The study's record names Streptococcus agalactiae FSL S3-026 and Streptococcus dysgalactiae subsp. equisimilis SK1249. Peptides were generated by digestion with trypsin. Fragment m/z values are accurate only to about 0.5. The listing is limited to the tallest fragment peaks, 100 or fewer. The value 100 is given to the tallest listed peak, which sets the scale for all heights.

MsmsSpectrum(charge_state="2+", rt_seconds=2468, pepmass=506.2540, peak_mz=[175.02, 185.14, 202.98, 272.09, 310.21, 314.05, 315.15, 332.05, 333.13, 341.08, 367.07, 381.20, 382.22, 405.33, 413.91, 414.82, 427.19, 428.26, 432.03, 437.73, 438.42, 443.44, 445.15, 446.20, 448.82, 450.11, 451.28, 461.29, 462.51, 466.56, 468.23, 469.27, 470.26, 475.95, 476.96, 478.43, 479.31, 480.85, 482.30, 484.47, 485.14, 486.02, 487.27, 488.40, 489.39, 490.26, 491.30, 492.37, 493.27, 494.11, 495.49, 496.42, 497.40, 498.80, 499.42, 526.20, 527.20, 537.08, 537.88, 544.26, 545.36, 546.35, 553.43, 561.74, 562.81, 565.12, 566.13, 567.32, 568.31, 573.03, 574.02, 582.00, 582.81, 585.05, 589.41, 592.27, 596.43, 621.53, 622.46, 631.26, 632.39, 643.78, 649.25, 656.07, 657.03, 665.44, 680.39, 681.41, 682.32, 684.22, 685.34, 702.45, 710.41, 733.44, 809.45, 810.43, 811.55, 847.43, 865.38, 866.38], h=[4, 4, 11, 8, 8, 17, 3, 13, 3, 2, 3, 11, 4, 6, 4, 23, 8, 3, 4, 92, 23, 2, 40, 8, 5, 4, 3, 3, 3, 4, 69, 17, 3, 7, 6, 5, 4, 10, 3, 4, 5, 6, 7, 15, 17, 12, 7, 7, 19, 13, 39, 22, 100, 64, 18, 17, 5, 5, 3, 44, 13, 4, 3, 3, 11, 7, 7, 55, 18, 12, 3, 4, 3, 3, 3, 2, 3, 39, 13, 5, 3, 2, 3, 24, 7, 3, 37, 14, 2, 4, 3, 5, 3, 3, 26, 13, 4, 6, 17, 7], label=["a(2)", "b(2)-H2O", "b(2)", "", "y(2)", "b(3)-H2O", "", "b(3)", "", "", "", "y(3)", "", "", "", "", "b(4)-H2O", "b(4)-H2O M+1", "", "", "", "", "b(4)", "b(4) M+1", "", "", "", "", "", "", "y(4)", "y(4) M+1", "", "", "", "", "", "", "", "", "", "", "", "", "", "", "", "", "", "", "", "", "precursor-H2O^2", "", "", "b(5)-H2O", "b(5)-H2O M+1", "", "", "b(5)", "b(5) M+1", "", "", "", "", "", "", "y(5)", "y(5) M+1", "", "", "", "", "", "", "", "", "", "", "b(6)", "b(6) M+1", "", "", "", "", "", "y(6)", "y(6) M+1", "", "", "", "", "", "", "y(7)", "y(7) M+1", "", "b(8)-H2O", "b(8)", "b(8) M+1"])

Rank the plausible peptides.
DSELVSAYK [99%]

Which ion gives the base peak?
The ion precursor-H2O^2 accounts for m/z 497.40: the whole peptide after loss of water.

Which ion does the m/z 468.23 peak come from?
The peak at m/z 468.23 belongs to y(4), i.e. the last 4 residues (SAYK), charge 1+.